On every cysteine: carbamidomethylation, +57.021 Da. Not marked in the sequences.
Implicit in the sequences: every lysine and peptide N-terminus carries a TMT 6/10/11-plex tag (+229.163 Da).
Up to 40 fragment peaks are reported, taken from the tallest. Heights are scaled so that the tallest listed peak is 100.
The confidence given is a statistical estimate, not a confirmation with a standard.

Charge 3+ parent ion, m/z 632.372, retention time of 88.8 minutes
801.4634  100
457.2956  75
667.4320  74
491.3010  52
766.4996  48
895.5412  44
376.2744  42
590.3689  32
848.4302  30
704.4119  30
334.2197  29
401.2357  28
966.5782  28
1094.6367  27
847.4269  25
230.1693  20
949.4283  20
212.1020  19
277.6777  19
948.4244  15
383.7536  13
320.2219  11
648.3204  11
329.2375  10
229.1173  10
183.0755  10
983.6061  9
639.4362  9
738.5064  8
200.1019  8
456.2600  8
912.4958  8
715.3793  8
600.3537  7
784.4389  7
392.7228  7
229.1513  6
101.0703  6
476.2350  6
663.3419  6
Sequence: VQPLVEAQPNVDK (almost certain)
Modifications: only the fixed ones
Formula: C79[13C]8H145N19[15N]2O25
Intensity explained: 76%
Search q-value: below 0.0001
From protein: 2-oxoglutarate dehydrogenase complex component E1 (OGDH, A0ABI7XWC9)
Position in protein: 287-299
Organism: Felis catus
Stretches of unproven order: P3-L4
Fragment annotation:
Q immonium: 101.0703
internal AQ: 200.1019
internal PN: 212.1020
internal VE: 229.1173
intact tag: 230.1693
b1: 329.2375
y1: 376.2744
y5-NH3^2: 392.7228
y5^2: 401.2357
y6-H2O^2: 456.2600
b2: 457.2956
y2: 491.3010
y3: 590.3689
a4: 639.4362
b4: 667.4320
y4: 704.4119
a5: 738.5064
b5: 766.4996
y5-NH3: 784.4389
y5: 801.4634
b6: 895.5412
y6-NH3: 912.4958
b7: 966.5782
b8: 1094.6367

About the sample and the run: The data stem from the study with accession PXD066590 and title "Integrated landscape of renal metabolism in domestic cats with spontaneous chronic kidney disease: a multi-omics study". The material is from Felis catus. Sample conditions: material: kidney cortex. The enzyme used for digestion was trypsin. Instrument | Orbitrap Fusion Lumos.